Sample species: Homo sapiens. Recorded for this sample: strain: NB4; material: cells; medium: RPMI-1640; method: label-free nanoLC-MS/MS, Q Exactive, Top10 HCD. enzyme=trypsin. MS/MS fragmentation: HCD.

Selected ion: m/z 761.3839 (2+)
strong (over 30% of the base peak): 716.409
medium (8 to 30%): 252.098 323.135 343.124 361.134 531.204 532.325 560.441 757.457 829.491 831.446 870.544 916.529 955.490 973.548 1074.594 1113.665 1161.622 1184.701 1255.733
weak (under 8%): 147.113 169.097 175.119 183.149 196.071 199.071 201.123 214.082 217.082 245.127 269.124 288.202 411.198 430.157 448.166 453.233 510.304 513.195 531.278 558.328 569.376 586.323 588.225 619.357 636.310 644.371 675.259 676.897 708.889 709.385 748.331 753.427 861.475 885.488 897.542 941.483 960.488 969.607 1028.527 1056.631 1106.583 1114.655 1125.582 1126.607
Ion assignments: 175.119 y1 | 199.071 SE-H2O internal | 201.123 SL internal | 214.082 b2-H2O | 217.082 SE internal | 245.127 PF internal | 288.202 y2 | 343.124 b3-H2O | 361.134 b3 | 430.157 b4-H2O | 448.166 b4 | 531.204 b5-H2O | 532.325 y4 | 588.225 b6-H2O | 619.357 y5 | 675.259 b7-H2O | 716.409 y6 | 829.491 y7 | 916.529 y8 | 973.548 y9 | 1074.594 y10 | 1161.622 y11
Sequence: [Carbamyl]-TSESTGSLPSPFLR (prob. 99%)
Modifications: carbamylation on the N-terminus
Formula: C65H104N18O24
Calculated monoisotopic mass: 1520.7471 Da
Precursor error: +4.0 ppm
Cleavages seen: 10 of 13
Taxon: Homo sapiens